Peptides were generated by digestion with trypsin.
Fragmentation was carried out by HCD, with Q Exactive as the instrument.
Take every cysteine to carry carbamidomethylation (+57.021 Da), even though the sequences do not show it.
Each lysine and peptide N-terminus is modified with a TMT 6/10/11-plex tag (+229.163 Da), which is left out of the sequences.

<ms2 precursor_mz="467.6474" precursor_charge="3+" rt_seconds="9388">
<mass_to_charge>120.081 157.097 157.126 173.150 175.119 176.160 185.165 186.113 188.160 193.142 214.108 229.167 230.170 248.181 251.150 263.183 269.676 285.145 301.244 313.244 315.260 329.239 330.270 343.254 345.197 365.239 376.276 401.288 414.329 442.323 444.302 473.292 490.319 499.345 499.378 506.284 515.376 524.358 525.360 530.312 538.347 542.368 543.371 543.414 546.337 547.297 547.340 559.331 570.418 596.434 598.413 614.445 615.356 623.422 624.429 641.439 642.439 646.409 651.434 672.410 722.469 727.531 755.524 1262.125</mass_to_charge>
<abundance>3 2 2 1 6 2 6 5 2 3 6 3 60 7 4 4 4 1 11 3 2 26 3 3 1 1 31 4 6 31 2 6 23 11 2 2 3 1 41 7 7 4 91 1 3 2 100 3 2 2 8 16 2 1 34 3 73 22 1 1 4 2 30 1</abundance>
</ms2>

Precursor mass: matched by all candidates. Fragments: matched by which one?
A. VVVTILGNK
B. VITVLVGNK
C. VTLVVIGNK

(B)

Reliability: very high, 99%
What each peak is: 157.097 [int(VG)] | 230.170 [cleaved tag] | 301.244 [a1] | 329.239 [b1] | 376.276 [y1] | 414.329 [a2] | 442.323 [b2] | 473.292 [y2-NH3] | 490.319 [y2] | 515.376 [a3] | 525.360 [b3-H2O] | 530.312 [y3-NH3] | 543.371 [b3] | 547.340 [y3] | 614.445 [a4] | 624.429 [b4-H2O] | 642.439 [b4] | 646.409 [y4] | 727.531 [a5] | 755.524 [b5]